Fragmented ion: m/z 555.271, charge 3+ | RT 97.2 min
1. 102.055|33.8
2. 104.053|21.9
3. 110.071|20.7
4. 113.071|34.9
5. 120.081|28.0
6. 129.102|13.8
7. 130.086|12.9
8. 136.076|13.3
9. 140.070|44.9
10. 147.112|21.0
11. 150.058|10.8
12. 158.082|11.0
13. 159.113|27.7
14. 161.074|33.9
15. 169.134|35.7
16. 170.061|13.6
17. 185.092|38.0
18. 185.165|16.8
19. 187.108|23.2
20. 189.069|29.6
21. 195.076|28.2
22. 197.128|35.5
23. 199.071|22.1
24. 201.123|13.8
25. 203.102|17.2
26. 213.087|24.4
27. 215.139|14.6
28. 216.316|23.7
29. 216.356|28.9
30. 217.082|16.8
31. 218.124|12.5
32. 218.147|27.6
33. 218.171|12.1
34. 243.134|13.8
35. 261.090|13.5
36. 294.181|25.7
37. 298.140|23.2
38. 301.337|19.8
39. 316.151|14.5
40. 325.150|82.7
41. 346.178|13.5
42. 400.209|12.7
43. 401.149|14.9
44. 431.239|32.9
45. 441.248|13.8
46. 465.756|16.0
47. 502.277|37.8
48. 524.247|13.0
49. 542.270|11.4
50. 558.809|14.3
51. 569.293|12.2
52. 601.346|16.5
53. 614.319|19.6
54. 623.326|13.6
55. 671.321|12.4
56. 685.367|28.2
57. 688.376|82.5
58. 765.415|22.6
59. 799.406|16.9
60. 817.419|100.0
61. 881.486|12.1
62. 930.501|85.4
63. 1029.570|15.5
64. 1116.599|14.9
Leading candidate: ETGMESVIESVAHFK
Estimated probability: 99%
Modifications: none | Formula: C72H114N18O25S | Cleavages seen: 11 of 14 | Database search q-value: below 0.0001 | From protein: E3 ubiquitin-protein ligase UBR2 (Ubr2, Q6WKZ8) | Protein positions: 807-821 | Measured neutral mass: 1662.791 Da | Order not fixed by the main ion series: E1-M4
Identified fragments: a1 (102.055) | imm M (104.053) | imm H (110.071) | imm F (120.081) | y1-H2O (129.102) | y1-NH3 (130.086) | y1 (147.112) | SV-CO internal (159.113) | GM-CO internal (161.074) | SV internal (187.108) | GM internal (189.069) | ES-H2O internal (199.071) | a2 (203.102) | b2-H2O (213.087) | IE-CO internal (215.139) | ES internal (217.082) | IE internal (243.134) | ME internal (261.090) | y2 (294.181) | ESV-H2O internal (298.140) | ESV internal (316.151) | y7-H2O^2 (400.209) | b4-H2O (401.149) | y3 (431.239) | y8^2 (465.756) | y4 (502.277) | y10^2 (558.809) | y5 (601.346) | y11-H2O^2 (614.319) | y11^2 (623.326) | y6 (688.376) | y7-H2O (799.406) | y7 (817.419) | y8 (930.501) | y9 (1029.570) | y10 (1116.599)

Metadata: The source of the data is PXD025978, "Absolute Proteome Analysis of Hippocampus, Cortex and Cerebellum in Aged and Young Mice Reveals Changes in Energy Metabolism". Biological source: Mus musculus. Experimental condition: strain: C57BL/10J; extract: SDS lysate, MED FASP LysC and trypsin digest. Proteolysis: trypsin. For these measurements the instrument was Q Exactive HF and fragmentation was done by HCD.